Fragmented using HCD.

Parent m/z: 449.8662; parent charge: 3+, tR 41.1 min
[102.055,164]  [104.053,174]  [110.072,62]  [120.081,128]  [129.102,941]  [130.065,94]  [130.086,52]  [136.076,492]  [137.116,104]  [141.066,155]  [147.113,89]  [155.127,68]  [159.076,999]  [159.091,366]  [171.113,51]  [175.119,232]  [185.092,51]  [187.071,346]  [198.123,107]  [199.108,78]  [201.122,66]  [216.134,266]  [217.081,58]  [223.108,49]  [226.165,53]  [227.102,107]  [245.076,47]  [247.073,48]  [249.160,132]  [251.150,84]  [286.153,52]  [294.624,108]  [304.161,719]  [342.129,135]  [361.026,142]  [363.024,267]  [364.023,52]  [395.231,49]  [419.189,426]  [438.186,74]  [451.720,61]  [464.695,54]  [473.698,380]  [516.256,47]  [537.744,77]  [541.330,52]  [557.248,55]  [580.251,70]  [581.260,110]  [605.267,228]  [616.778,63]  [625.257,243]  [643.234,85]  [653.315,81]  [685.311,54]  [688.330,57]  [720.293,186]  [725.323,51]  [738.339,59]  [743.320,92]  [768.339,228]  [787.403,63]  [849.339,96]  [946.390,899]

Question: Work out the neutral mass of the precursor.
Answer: The neutral mass is 1346.577 Da, from (m/z − 1.00728) × 3.

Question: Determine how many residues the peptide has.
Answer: Residues: 11.

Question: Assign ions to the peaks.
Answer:
m/z 102.055: imm E
m/z 159.076: a2
m/z 159.091: imm W
m/z 175.119: y1
m/z 187.071: b2
m/z 198.123: int. SK-H2O
m/z 199.108: int. PE-CO
m/z 216.134: int. SK
m/z 217.081: int. ED-CO
m/z 227.102: int. PE
m/z 245.076: int. ED
m/z 286.153: y2-H2O
m/z 294.624: y4-NH3++
m/z 304.161: y2
m/z 342.129: int. PED
m/z 419.189: y3
m/z 464.695: y7-H2O++
m/z 473.698: y7++
m/z 537.744: y8++
m/z 581.260: y9++
m/z 605.267: y4
m/z 616.778: y10++
m/z 643.234: int. PEDWD
m/z 720.293: y5
m/z 743.320: b7
m/z 849.339: y6
m/z 946.390: y7

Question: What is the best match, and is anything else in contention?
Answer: DASKPEDWDER, 99%

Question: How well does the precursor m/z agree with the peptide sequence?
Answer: Calculated m/z: 449.8652; error: +2.1 ppm.

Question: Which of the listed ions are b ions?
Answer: b2 and b7.

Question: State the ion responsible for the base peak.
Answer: Assignment for m/z 159.076: a2, i.e. the first 2 residues (DA), charge 1+, minus CO.